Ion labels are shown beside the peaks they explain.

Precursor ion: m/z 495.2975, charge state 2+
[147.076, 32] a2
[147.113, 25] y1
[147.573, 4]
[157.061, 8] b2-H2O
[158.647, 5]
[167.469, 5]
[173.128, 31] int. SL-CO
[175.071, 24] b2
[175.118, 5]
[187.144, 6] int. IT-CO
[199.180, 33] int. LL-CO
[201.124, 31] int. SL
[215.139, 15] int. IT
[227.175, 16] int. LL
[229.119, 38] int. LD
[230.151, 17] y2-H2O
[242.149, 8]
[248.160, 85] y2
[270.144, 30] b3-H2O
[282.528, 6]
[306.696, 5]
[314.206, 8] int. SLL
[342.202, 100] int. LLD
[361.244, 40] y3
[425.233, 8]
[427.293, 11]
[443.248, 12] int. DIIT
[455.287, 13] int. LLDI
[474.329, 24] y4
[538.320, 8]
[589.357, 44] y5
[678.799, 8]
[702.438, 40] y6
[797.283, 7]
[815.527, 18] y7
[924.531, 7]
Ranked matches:
#1 SSLLDIITK, probability 99%
PTMs: none
Mass error: -0.0 ppm
Intensity explained: 89%
Cleavages seen: 7 of 8
Protein: Leptomycin B resistance protein pmd1 (MMYC01_209072, A0A175VX46)
Protein's organism: Madurella mycetomatis
Cleavage: one end was not made by the enzyme
Order not shown by the fragments: none

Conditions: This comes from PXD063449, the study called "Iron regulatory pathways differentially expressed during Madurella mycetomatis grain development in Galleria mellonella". The specimen is from Madurella mycetomatis. Conditions of this sample: strain: MM55; material: mycelia; treatment: iron limitation; time: 7 days; medium: iron-deplete yeast nitrogen base with glucose and glutamine, pH 6.5; extract: SDS lysate, FASP tryptic digest. Protease used: trypsin. The spectra come from Q Exactive, and fragmentation was by HCD.